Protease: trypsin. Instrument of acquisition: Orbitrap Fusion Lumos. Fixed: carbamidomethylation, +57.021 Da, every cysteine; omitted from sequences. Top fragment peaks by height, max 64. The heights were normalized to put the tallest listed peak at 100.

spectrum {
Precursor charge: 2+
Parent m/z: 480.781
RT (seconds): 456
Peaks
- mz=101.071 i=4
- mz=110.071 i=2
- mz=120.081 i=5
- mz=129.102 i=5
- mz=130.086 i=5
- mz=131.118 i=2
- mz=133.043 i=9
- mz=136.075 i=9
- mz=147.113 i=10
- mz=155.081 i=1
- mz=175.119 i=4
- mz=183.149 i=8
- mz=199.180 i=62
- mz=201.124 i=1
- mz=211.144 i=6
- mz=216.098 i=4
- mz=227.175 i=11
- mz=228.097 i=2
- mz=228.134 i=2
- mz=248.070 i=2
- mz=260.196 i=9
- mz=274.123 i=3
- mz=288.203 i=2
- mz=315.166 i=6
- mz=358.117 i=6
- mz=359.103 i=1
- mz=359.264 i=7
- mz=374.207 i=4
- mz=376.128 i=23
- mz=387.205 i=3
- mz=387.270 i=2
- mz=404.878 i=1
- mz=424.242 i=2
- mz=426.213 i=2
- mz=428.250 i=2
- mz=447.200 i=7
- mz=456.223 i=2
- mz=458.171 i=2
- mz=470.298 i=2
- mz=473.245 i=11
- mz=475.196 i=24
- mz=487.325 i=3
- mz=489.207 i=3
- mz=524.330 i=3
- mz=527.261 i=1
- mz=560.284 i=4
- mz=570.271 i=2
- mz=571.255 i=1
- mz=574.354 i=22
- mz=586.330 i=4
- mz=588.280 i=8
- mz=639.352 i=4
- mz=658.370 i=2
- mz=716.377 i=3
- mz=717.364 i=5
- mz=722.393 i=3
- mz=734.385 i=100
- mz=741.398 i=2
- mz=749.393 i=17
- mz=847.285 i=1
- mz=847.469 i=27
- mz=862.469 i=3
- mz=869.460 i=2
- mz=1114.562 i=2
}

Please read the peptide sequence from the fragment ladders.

The precursor m/z of 480.781 at charge 2+ translates to a neutral mass of 959.547 Da.

In the y series, reading runs from the C-terminus and begins at water plus a proton (19.018):
y1 147.113: +128.095 = K
y2 260.196: +113.083 = L/I
y3 359.264: +99.068 = V
y4 487.325: +128.061 = Q
y5 574.354: +87.029 = S
y6 734.385: +160.031 = C(+57.02)
y7 847.469: +113.084 = L/I
MH+ exceeds the last y ion by 113.09, corresponding to L/I

Here is the b series, read from the N-terminus and starting from a proton (1.007):
b2 227.175: +226.168 = perhaps L/I + L/I
b3 387.205: +160.030 = C(+57.02)

The matching peptide is LLCSQVLK; 959.547 Da is its calculated mass. The ladders do not distinguish L from I.

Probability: 99%
Annotated peaks:
* 101.071 = immonium Q
* 129.102 = y1-H2O
* 130.086 = y1-NH3
* 133.043 = immonium C(cam)
* 147.113 = y1
* 199.180 = a2
* 216.098 = SQ internal
* 227.175 = b2
* 228.134 = QV internal
* 248.070 = CS internal
* 260.196 = y2
* 274.123 = LC internal
* 315.166 = SQV internal
* 358.117 = CSQ-H2O internal
* 359.264 = y3
* 376.128 = CSQ internal
* 387.205 = b3
* 424.242 = y7 2+
* 428.250 = SQVL internal
* 456.223 = b4-H2O
* 470.298 = y4-NH3
* 475.196 = CSQV internal
* 487.325 = y4
* 574.354 = y5
* 716.377 = y6-H2O
* 717.364 = y6-NH3
* 734.385 = y6
* 847.469 = y7